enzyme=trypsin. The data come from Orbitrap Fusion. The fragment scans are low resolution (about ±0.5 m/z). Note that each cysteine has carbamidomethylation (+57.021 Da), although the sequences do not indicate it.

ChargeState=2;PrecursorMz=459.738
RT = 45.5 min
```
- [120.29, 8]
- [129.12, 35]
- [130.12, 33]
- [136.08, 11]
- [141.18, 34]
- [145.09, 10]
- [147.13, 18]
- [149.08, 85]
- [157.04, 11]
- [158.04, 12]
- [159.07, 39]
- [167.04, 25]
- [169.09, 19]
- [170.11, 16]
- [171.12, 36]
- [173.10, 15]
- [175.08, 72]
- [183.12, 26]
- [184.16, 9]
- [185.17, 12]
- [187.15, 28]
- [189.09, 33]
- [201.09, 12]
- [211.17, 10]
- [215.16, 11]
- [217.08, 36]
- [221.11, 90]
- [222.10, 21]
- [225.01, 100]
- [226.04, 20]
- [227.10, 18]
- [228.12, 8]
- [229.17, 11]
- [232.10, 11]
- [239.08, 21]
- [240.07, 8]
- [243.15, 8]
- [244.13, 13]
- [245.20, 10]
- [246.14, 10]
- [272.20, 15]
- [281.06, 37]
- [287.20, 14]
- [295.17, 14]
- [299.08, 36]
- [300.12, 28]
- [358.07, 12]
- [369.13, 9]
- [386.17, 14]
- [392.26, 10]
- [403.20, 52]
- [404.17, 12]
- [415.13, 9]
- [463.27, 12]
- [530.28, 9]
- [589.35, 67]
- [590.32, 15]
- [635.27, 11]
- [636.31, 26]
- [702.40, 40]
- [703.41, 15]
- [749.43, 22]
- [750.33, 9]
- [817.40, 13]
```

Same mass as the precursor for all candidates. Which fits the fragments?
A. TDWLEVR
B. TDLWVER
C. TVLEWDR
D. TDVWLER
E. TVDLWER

Chosen: B (TDLWVER).

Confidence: high, 99%
Fragment ions: imm(W) at 159.07, y1 at 175.08, a2 at 189.09, b2 at 217.08, y4(2+) at 295.17, y3-17 at 386.17, y3 at 403.20, y3+i at 404.17, y4 at 589.35, y4+i at 590.32, y5 at 702.40, y5+i at 703.41, y6 at 817.40